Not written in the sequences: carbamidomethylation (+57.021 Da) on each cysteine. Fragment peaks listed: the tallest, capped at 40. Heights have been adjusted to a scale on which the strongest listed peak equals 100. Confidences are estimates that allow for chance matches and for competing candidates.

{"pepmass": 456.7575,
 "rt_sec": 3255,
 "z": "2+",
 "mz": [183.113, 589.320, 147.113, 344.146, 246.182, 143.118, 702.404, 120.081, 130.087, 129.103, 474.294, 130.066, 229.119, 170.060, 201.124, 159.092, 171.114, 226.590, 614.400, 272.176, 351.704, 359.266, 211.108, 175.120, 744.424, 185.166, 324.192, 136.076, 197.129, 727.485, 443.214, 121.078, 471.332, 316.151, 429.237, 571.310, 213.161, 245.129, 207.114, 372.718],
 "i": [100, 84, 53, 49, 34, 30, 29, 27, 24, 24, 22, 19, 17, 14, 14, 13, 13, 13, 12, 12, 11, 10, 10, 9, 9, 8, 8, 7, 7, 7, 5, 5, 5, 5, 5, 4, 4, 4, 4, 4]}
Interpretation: (-17.03)-QVIDDIVK
Reliability: 99%
Modified residues: cyclisation to pyroglutamate on the N-terminus; Calculated mass: 911.4964 Da; Error: +4.4 ppm; Matched intensity: 70%; Backbone bonds with an ion: 6 of 7; Order taken from the database: Q1-V2
Fragment ions: 129.103: y1-H2O+; 130.087: y1-NH3+; 147.113: y1+; 183.113: a2+; 185.166: VI-CO internal; 201.124: ID-CO internal; 211.108: b2+; 213.161: VI internal; 229.119: ID internal; 246.182: y2+; 324.192: b3+; 344.146: IDD internal; 351.704: y6++; 359.266: y3+; 443.214: VIDD internal; 474.294: y4+; 571.310: y5-H2O+; 589.320: y5+; 702.404: y6+

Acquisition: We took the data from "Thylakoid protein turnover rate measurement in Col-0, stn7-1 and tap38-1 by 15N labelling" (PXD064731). Sample: Arabidopsis thaliana. Conditions of this sample: strain: Col-0; genotype: wild type; treatment: 15N metabolic labelling. enzyme=trypsin. Data were collected with HCD fragmentation on Orbitrap Exploris 240.